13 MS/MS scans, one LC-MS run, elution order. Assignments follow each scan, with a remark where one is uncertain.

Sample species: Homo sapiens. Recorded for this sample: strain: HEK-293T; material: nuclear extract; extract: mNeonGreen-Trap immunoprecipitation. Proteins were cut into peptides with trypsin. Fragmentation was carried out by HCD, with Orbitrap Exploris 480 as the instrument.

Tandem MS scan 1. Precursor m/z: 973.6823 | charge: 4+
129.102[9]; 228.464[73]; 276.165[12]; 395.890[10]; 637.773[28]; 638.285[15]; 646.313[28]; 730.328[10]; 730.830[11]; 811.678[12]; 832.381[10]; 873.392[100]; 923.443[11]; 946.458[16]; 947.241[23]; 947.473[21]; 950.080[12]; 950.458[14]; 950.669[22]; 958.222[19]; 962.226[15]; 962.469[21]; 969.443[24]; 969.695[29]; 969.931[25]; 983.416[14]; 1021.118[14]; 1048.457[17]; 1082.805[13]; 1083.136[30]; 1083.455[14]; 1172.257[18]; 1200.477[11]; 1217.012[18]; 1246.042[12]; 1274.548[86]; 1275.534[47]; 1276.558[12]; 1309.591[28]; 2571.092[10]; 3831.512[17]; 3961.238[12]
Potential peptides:
- SEREGESEMEGGSEREGKPEIEGKPESEGEPGSETR - 0.60
- other - 0.40
Precursor neutral mass: 3890.700 Da
Fragment ions: 276.165 [y2], 646.313 [y6], 832.381 [y8], 1048.457 [y10], 1274.548 [y12], 637.773 [y12 2+], 730.328 [y14 2+], 1217.012 [b22 2+], 811.678 [b22 3+], 1309.591 [b24 2+], 873.392 [b24 3+], 1082.805 [b30 3+], 969.443 [precursor-NH3 4+], 730.830 [y14 2+ 13C], 969.695 [precursor-NH3 4+ 13C], 1083.136 [b30 3+ 13C]

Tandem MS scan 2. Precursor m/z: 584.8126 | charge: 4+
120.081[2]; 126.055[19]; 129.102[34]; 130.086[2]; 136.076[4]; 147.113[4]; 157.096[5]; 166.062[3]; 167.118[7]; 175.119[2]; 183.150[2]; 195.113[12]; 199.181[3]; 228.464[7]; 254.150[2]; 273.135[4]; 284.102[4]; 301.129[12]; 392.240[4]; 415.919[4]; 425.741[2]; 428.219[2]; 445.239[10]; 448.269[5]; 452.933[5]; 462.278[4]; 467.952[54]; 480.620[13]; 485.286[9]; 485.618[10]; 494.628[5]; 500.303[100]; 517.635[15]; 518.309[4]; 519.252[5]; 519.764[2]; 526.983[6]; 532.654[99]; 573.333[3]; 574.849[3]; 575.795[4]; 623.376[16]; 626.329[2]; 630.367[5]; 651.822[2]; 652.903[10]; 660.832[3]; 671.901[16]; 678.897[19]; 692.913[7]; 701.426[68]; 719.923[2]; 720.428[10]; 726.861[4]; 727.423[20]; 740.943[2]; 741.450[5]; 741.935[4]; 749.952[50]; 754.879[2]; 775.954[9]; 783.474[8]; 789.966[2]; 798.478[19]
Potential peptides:
- YHHRFPQALTSNTPLKPSNK - 0.90
Calculated mass: 2335.2185 Da | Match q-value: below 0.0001 | Precursor neutral mass: 2335.221 Da
Fragment ions: 147.113 [y1], 445.239 [y4], 573.333 [y5], 783.474 [y7], 392.240 [y7 2+], 301.129 [b2], 519.252 [b8 2+], 575.795 [b9 2+], 626.329 [b10 2+], 726.861 [b12 2+], 129.102 [y1-H2O], 130.086 [y1-NH3], 428.219 [y4-NH3], 660.832 [b11-H2O 2+], 273.135 [a2], 120.081 [imm. F], 136.076 [imm. Y]

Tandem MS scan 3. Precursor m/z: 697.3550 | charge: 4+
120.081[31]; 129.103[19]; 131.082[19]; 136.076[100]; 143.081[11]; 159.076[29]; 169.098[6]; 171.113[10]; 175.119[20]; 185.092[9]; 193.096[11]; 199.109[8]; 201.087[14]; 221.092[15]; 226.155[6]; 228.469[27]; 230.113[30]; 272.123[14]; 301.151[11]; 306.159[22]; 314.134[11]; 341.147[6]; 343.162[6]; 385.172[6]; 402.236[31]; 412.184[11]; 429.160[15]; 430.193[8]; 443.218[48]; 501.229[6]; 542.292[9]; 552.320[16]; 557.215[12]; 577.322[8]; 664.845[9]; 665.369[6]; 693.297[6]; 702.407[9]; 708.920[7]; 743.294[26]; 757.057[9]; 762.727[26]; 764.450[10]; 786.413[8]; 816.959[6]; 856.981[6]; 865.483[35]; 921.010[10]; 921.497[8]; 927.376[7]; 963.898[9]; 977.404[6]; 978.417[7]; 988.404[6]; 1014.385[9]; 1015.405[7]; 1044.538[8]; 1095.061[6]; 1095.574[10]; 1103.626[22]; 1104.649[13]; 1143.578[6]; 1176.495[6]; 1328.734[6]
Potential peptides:
- SAAAEAPTDDQPTDLSLPKNPHKPTGK - 0.99
Calculated mass: 2785.3883 Da | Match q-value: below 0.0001 | Precursor neutral mass: 2785.391 Da
Fragment ions: 402.236 [y4], 764.450 [y7], 1103.626 [y10], 552.320 [y10 2+], 708.920 [y13 2+], 816.959 [y15 2+], 865.483 [y16 2+], 577.322 [y16 3+], 1044.538 [y19 2+], 1095.061 [y20 2+], 1143.578 [y21 2+], 762.727 [y21 3+], 786.413 [y22 3+], 159.076 [b2], 230.113 [b3], 301.151 [b4], 430.193 [b5], 501.229 [b6], 129.103 [y1-H2O], 921.010 [y17-NH3 2+], 412.184 [b5-H2O], 131.082 [a2], 272.123 [int. AAE], 314.134 [int. PTD], 341.147 [int. DQP], 343.162 [int. AAAE], 385.172 [int. APTD], 429.160 [int. PTDD], 702.407 [int. PKNPHK]

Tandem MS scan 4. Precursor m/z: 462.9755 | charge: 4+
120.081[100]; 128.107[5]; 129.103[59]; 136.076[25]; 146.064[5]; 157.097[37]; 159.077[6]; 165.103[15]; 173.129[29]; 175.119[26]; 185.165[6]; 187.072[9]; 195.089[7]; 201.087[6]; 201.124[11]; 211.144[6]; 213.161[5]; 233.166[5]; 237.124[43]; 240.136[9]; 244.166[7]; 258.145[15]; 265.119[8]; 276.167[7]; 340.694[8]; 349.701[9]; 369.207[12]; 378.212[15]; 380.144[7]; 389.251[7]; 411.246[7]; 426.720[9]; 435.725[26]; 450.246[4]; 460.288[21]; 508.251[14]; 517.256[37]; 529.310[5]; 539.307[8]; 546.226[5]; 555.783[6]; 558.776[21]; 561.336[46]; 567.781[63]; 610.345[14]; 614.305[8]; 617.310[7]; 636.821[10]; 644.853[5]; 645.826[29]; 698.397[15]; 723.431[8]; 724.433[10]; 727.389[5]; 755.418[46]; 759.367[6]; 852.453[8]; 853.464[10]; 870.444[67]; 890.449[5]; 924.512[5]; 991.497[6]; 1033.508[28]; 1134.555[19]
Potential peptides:
- MSIFNQHTYLSQHSR - 0.90
Calculated mass: 1847.8737 Da | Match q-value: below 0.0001 | Precursor neutral mass: 1847.873 Da
Fragment ions: 175.119 [y1], 614.305 [y5], 727.389 [y6], 890.449 [y7], 991.497 [y8], 759.367 [y12 2+], 120.081 [imm. F], 136.076 [imm. Y]
Another precursor seems to contribute: FQDAAELAQHVR/3 at m/z 462.24, with 411.246 [y3], 539.307 [y4], 610.345 [y5], 723.431 [y6]

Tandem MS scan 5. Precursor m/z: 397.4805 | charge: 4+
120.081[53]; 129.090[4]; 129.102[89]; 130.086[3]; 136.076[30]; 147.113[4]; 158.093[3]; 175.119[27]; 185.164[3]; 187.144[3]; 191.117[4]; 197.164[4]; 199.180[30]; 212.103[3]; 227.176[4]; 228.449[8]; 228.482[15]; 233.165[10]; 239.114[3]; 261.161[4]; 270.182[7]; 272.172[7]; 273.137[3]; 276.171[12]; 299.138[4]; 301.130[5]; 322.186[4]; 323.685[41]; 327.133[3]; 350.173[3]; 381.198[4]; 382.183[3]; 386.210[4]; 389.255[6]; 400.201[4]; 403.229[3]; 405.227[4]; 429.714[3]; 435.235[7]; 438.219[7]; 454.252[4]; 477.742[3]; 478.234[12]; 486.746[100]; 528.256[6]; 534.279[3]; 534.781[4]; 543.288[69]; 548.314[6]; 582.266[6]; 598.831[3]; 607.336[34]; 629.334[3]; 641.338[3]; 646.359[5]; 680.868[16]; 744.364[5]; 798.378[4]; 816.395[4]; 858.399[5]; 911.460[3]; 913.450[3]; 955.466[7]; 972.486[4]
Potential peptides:
- IIFKLPNDSRVER - 0.99
Calculated mass: 1585.8940 Da | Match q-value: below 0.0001 | Precursor neutral mass: 1585.893 Da
Fragment ions: 175.119 [y1], 403.229 [y3], 646.359 [y5], 323.685 [y5 2+], 381.198 [y6 2+], 438.219 [y7 2+], 972.486 [y8], 486.746 [y8 2+], 543.288 [y9 2+], 607.336 [y10 2+], 405.227 [y10 3+], 680.868 [y11 2+], 454.252 [y11 3+], 227.176 [b2], 158.093 [y1-NH3], 629.334 [y5-NH3], 744.364 [y6-NH3], 858.399 [y7-NH3], 955.466 [y8-NH3], 477.742 [y8-H2O 2+], 478.234 [y8-NH3 2+], 534.279 [y9-H2O 2+], 199.180 [a2], 212.103 [int. PN], 233.165 [int. IF-CO], 261.161 [int. IF], 276.171 [int. FK], 389.255 [int. IFK], 120.081 [imm. F], 534.781 [y9-H2O 2+ 13C]

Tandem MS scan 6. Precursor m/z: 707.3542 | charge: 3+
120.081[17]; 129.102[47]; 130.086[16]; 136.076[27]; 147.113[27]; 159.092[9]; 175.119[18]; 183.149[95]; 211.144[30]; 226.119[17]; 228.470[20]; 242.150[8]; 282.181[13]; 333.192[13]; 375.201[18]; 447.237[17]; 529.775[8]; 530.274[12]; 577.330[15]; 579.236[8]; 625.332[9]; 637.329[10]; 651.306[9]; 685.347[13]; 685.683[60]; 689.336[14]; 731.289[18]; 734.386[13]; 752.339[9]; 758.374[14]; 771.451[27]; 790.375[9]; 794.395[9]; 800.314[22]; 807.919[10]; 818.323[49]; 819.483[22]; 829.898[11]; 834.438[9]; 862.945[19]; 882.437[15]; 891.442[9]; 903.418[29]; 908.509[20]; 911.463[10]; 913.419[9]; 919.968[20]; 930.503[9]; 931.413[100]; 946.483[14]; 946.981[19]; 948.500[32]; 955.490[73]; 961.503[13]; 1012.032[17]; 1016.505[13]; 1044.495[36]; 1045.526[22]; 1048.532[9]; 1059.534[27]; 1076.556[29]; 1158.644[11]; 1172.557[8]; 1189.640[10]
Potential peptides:
- RENESDSLIQELETSNKK - 0.90
Calculated mass: 2119.0393 Da | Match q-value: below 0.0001 | Precursor neutral mass: 2119.041 Da
Fragment ions: 147.113 [y1], 577.330 [y5], 948.500 [y8], 1076.556 [y9], 1189.640 [y10], 731.289 [b6], 818.323 [b7], 931.413 [b8], 1044.495 [b9], 1172.557 [b10], 651.306 [b11 2+], 129.102 [y1-H2O], 130.086 [y1-NH3], 1059.534 [y9-NH3], 529.775 [y9-H2O 2+], 530.274 [y9-NH3 2+], 800.314 [b7-H2O], 903.418 [a8], 1016.505 [a9]

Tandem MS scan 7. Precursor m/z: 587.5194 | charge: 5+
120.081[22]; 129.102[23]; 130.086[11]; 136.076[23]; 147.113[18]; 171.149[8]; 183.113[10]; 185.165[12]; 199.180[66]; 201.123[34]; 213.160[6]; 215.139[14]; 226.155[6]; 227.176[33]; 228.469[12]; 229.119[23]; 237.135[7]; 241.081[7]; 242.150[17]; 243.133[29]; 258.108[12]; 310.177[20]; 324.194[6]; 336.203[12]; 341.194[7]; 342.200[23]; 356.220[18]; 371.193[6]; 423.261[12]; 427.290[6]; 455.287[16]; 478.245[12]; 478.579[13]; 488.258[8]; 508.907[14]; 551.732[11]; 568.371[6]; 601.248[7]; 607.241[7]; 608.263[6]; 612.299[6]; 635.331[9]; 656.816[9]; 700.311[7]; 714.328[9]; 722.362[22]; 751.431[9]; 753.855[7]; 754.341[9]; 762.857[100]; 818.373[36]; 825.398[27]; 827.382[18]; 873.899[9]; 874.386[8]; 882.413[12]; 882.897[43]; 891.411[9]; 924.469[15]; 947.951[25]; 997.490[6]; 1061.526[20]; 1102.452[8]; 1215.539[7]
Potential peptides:
- VVHVVDKHILVFDPKQEEVSFFHGK - 0.90
Calculated mass: 2932.5599 Da | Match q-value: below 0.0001 | Precursor neutral mass: 2932.561 Da
Fragment ions: 147.113 [y1], 341.194 [y3], 488.258 [y4], 635.331 [y5], 722.362 [y6], 478.245 [y12 3+], 336.203 [b3], 751.431 [b13 2+], 129.102 [y1-H2O], 130.086 [y1-NH3], 171.149 [a2], 120.081 [imm. F], 478.579 [y12 3+ 13C]

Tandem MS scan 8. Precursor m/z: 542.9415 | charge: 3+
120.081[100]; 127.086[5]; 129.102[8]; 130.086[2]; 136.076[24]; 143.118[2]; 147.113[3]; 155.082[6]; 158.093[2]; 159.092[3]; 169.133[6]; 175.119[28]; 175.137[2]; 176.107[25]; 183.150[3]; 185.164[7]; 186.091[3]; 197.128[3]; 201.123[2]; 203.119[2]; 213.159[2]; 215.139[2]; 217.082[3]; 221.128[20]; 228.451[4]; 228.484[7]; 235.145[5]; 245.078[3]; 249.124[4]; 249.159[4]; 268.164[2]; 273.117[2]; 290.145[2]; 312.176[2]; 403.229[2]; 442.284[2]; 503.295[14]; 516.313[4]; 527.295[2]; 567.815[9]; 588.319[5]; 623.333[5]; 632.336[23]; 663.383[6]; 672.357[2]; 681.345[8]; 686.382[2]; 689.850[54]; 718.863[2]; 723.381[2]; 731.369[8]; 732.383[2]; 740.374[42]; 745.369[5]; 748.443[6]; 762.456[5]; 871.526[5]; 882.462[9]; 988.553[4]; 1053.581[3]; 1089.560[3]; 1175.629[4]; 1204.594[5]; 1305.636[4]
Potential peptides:
- FTDEESRVFLLDR - 0.99
Calculated mass: 1625.8049 Da | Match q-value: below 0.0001 | Precursor neutral mass: 1625.803 Da
Fragment ions: 175.119 [y1], 290.145 [y2], 403.229 [y3], 516.313 [y4], 663.383 [y5], 762.456 [y6], 503.295 [y8 2+], 567.815 [y9 2+], 632.336 [y10 2+], 689.850 [y11 2+], 740.374 [y12 2+], 249.124 [b2], 158.093 [y1-NH3], 273.117 [y2-NH3], 988.553 [y8-NH3], 623.333 [y10-H2O 2+], 731.369 [y12-H2O 2+], 221.128 [a2], 217.082 [int. TD], 245.078 [int. DE], 120.081 [imm. F]

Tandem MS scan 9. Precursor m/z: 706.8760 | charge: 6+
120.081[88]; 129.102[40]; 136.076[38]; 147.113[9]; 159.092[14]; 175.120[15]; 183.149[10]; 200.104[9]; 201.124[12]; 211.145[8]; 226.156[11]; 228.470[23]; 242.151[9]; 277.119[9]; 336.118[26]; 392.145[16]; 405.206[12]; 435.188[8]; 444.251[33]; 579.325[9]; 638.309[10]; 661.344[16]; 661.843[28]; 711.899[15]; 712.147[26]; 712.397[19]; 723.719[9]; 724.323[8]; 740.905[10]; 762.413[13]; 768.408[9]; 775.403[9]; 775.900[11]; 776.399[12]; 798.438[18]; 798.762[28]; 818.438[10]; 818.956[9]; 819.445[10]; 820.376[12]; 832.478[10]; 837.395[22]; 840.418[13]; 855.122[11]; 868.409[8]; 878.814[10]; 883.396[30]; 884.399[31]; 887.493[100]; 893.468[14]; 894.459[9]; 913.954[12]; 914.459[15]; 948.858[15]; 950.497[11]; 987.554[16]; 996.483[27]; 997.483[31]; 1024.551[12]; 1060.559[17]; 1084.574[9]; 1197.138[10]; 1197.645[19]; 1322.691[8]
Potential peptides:
- QWHSQGLLQAQDPLAGLPKPERGPQSLDKPMNMLSVLR - 0.90
Calculated mass: 4235.2096 Da | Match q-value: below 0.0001 | Precursor neutral mass: 4235.212 Da
Fragment ions: 175.120 [y1], 832.478 [y7], 1060.559 [y9], 893.468 [y16 2+], 1084.574 [y19 2+], 1197.138 [y21 2+], 798.438 [y21 3+], 855.122 [y23 3+], 878.814 [y24 3+], 948.858 [y26 3+], 724.323 [b6], 837.395 [b7], 950.497 [b8], 820.376 [b7-NH3], 913.954 [b17-NH3 2+], 159.092 [imm. W], 914.459 [b17-NH3 2+ 13C], 1197.645 [y21 2+ 13C]

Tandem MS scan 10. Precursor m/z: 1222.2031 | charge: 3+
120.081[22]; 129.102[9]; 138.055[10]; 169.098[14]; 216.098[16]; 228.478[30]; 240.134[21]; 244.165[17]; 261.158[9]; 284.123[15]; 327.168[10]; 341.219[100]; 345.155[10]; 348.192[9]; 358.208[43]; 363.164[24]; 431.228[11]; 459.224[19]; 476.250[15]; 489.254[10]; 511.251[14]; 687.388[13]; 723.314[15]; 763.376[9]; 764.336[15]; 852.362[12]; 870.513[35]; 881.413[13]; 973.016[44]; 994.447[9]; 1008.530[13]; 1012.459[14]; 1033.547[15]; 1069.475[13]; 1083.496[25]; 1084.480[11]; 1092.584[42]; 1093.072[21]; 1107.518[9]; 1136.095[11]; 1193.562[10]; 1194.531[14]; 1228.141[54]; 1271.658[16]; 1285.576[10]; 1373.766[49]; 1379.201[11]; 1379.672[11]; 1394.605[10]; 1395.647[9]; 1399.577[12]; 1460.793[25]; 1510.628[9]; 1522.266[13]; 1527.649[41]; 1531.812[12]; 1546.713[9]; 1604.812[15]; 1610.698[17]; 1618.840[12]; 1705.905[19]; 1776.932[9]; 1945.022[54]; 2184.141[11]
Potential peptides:
- ALHGEATNSMASDNQPEGMISESLDNLESM(ox)MPNK - 0.85
- ALHGEATNSMASDNQPEGMISESLDNLESMM(ox)PNK - 0.05
Calculated mass: 3663.5797 Da | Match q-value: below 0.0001 | Precursor neutral mass: 3663.587 Da
Fragment ions under the best match: 261.158 [y2], 358.208 [y3], 489.254 [y4], 723.314 [y6], 852.362 [y7], 1194.531 [y10], 1394.605 [y12], 1610.698 [y14], 1069.475 [y19 2+], 881.413 [b9], 1012.459 [b10], 1083.496 [b11], 1399.577 [b14], 1527.649 [b15], 764.336 [b15 2+], 129.102 [y1-H2O], 1546.713 [y14-CH4SO], 994.447 [b10-H2O], 1510.628 [b15-NH3], 284.123 [int. PEG]
Another precursor seems to contribute: QSFLFGTQNTSPSSPAAPAASSASPMFKPIFTAPPK/3 at m/z 1222.62, with 216.098 [b2], 244.165 [y2], 341.219 [y3], 363.164 [b3], 476.250 [b4], 870.513 [y8], 1373.766 [y12], 1395.647 [b13], 1460.793 [y13], 1705.905 [y16], 1776.932 [y17], 1945.022 [y19]

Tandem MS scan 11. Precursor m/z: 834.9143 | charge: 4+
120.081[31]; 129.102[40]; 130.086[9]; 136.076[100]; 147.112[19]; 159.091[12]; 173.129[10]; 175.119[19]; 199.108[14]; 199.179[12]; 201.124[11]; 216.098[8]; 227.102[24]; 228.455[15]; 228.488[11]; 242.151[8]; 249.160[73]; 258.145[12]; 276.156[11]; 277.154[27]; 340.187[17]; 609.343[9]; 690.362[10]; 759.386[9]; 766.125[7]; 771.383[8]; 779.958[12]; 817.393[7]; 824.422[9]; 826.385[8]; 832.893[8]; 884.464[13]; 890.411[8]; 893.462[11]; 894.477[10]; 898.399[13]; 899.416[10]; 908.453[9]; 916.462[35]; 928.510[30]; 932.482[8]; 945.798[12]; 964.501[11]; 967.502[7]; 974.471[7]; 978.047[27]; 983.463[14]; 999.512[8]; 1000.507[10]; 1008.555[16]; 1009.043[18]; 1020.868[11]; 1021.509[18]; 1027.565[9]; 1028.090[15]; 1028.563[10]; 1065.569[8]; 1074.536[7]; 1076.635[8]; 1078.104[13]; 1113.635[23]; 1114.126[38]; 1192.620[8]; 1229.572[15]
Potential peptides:
- YLPELMAEKDSLDPSFTHAM(ox)QLLTAEIEK - 0.90
Calculated mass: 3335.6305 Da | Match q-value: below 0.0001 | Precursor neutral mass: 3335.628 Da
Fragment ions: 147.112 [y1], 276.156 [y2], 690.362 [y6], 824.422 [y14 2+], 916.462 [y16 2+], 277.154 [b2], 983.463 [b26 3+], 129.102 [y1-H2O], 130.086 [y1-NH3], 258.145 [y2-H2O], 1027.565 [y9-NH3], 884.464 [y16-CH4SO 2+], 1021.509 [y18-H2O 2+], 249.160 [a2], 340.187 [int. LPE], 120.081 [imm. F], 136.076 [imm. Y], 1028.563 [y9-NH3 13C]

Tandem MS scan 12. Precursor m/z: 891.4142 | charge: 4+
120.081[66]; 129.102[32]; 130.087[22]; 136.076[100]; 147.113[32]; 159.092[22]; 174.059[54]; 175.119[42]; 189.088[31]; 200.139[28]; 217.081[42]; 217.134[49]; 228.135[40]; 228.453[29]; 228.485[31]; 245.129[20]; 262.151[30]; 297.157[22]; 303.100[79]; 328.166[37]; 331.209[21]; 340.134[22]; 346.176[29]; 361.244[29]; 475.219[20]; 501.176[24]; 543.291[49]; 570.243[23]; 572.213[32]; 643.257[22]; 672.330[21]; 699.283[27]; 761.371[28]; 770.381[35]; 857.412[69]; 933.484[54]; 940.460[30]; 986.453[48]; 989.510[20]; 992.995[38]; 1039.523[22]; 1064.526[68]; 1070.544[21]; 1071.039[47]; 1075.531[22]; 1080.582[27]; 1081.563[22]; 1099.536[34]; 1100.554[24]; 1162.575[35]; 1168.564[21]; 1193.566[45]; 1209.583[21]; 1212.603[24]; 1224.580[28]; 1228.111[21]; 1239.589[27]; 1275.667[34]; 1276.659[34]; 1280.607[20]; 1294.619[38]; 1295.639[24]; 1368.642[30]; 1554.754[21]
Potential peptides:
- (ac)-MEYPAPATVQAADGGAAGPYSSSELLEGQEPDGVR - 0.90
Calculated mass: 3561.6206 Da | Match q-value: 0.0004 | Precursor neutral mass: 3561.628 Da
Fragment ions: 175.119 [y1], 331.209 [y3], 543.291 [y5], 672.330 [y6], 857.412 [y8], 986.453 [y9], 1099.536 [y10], 174.059 [b1], 303.100 [b2], 297.157 [int. AAGP], 136.076 [imm. Y]

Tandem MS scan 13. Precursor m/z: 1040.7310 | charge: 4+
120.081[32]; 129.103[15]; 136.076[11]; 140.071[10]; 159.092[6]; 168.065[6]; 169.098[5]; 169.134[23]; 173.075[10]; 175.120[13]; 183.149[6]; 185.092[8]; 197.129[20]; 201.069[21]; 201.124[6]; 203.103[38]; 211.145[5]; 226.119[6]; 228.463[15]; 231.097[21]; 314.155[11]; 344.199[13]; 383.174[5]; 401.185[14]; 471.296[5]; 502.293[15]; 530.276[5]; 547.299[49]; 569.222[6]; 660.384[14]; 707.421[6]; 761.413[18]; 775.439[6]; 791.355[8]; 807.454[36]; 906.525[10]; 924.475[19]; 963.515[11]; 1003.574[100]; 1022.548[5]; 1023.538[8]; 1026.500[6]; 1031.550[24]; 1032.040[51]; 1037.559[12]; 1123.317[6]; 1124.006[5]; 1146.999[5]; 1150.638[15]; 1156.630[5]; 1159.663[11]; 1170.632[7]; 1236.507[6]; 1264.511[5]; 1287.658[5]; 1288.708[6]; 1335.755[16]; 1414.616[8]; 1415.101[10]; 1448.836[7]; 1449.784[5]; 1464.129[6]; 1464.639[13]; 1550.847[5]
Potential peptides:
- TEPCLSPEDEEHVFDAFDASFKDDFEGVPVFIPFQR - 0.90
Calculated mass: 4158.8833 Da | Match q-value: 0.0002 | Precursor neutral mass: 4158.895 Da
Fragment ions: 175.120 [y1], 547.299 [y4], 660.384 [y5], 807.454 [y6], 906.525 [y7], 1003.574 [y8], 502.293 [y8 2+], 1159.663 [y10], 1288.708 [y11], 231.097 [b2], 530.276 [y4-NH3], 203.103 [a2], 314.155 [int. PCL], 344.199 [int. PVF], 401.185 [int. PCLS], 120.081 [imm. F]